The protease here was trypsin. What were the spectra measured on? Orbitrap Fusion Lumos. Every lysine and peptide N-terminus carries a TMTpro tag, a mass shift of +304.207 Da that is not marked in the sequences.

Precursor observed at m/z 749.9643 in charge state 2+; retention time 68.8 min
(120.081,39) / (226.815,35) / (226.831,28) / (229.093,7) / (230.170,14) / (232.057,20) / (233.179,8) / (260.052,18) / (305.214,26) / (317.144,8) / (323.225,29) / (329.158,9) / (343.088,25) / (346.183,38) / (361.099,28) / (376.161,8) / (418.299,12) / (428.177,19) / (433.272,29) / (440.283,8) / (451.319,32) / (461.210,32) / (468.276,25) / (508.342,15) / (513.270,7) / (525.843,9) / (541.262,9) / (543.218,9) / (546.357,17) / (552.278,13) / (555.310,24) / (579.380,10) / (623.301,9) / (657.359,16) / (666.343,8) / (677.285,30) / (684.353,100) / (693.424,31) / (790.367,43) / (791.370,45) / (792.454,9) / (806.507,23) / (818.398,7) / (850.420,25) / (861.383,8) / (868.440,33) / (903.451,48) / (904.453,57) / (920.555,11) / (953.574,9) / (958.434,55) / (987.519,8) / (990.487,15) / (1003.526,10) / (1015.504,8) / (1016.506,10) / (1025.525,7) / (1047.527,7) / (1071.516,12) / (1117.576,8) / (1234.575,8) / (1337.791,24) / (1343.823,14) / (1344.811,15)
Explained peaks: [(451.319, "y1 +K"), (508.342, "y2 +G"), (579.380, "y3 +A"), (953.574, "y6 +FLN"), (433.272, "b1 +Q"), (546.357, "b2 +L"), (693.424, "b3 +F"), (806.507, "b4 +L"), (920.555, "b5 +N"), (120.081, "Imm-F"), (305.214, "intact tag")]
Candidate: QLFLNAGK (high)
Mods: only the fixed ones | Formula: C57[13C]14H117N13[15N]4O17 | Matched intensity: 18% | Bond coverage: 7 of 7 | Order not shown by the fragments: none
Probably mixed in: YSEPSFNNVIITDDNGR (3+, m/z 749.04): y3 346.183, y4 461.210, b2 555.310, y6 677.285, b3 684.353, y7 790.367, b5 868.440, y8 903.451, b6 1015.504